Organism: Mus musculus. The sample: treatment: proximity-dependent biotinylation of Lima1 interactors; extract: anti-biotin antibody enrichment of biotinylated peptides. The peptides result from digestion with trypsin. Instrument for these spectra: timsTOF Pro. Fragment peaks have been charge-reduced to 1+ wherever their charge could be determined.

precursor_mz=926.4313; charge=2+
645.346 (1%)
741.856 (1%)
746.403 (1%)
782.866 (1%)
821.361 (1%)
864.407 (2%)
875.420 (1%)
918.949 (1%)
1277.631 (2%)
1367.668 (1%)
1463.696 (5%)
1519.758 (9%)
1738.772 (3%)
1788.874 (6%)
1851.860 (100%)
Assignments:
y13^2: 821.361
y14: 1738.772
parent: 1851.860
Candidate sequences: {"LPLM[Oxidation]EC[Carbamidomethyl]VQM[Oxidation]TQDVQK": "weak"}